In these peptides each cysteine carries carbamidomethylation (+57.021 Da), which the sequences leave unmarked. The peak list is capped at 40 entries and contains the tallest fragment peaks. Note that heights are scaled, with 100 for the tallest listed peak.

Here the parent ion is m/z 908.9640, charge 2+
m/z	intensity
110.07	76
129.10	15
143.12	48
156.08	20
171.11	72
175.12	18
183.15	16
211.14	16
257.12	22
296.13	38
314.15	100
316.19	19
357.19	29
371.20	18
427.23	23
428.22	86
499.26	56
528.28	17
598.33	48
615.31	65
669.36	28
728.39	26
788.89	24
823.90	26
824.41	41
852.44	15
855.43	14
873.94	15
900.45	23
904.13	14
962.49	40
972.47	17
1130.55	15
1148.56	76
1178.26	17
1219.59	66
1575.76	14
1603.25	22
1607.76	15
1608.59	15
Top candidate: AVAGGK(+114.04)AGESFLSTLHSA
Confidence in the match: confident, 99%
Elemental formula: C78H125N23O27 | Calculated mass: 1815.9115 Da | Precursor error: +1.1 ppm | Share of listed intensity explained: 72% | Bond coverage: 10 of 17 | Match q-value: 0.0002 | From protein: 60s ribosomal protein l4 l1 l2 (A0A0F7SLF2) | Location: 356-373 | Taxon: Phaffia rhodozyma | Observed mass: 1815.913 Da | Stretches of unproven order: A1-V2, G4-K6, G8-E9, S10-F11, H16-A18
Annotation: 110.07 is H immonium, 143.12 is a2, 171.11 is b2, 296.13 is y3-H2O, 314.15 is y3, 357.19 is internal-GGK(+114.04), 371.20 is internal-GK(+114.04)A, 427.23 is y4, 428.22 is b9++, 528.28 is y5, 598.33 is b6, 615.31 is y6, 669.36 is b7, 728.39 is y7, 823.90 is y16++, 855.43 is b9, 900.45 is precursor-NH3++, 962.49 is y9, 1130.55 is y11-H2O, 1148.56 is y11, 1219.59 is y12, 1575.76 is y15

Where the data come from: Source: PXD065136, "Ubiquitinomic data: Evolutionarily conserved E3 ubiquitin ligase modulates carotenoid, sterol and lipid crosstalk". Species of origin: Phaffia rhodozyma. The sample: strain: CBS 6938; genotype: wild type; material: cells; time: 12 h culture; extract: K-ε-GG ubiquitin remnant peptide enrichment. Enzymatic digestion was performed using trypsin. MS instrument: Q Exactive HF-X | fragmentation: HCD.